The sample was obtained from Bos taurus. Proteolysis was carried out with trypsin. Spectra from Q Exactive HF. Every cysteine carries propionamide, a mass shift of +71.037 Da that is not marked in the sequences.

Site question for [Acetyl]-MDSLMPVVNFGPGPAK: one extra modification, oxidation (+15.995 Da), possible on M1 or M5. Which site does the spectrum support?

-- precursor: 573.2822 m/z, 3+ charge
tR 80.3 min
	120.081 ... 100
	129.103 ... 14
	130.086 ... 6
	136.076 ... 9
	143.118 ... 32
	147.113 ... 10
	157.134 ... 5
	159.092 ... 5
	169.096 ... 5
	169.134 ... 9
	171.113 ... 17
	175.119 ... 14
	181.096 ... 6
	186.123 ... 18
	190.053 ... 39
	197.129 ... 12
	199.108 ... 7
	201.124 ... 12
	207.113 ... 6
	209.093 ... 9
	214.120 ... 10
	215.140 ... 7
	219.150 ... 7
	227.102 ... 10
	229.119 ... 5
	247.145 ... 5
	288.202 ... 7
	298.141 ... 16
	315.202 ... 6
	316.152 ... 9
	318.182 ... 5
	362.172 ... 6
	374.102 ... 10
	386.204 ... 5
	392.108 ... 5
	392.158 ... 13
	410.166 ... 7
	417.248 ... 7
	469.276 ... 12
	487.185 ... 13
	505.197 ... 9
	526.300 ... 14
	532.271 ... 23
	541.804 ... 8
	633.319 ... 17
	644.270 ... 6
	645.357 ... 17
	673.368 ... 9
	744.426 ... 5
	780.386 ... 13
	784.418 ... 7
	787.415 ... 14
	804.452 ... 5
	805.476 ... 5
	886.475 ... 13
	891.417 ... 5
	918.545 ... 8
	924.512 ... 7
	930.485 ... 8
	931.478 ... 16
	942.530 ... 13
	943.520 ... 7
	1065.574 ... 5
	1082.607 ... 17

The assignment to M1 agrees with b1 at 190.053, b3 at 392.108 and b4 at 505.197, while the assignment to M5 does not. The modified site is M1, giving [Acetyl]-M[Oxidation]DSLMPVVNFGPGPAK.

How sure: confident
Fragment matches:
y1	147.113
y3	315.202
y5	469.276
y6	526.300
y7	673.368
y8	787.415
y9	886.475
y11	1082.607
y11(2+)	541.804
b1	190.053
b3	392.108
b4	505.197
y1-H2O	129.103
y1-NH3	130.086
y2-NH3	201.124
y11-NH3	1065.574
b3-H2O	374.102
b4-H2O	487.185
int(DSL-H2O)	298.141
int(DSL)	316.152
Imm-F	120.081
Further peaks fit a co-eluting peptide: AVFVDLEPTVIDEIR, 3+, precursor 572.64. Ions: b2 171.113, y1 175.119, y2 288.202, b3 318.182, b4 417.248, y4 532.271, b6 645.357, y6 744.426, y8 942.530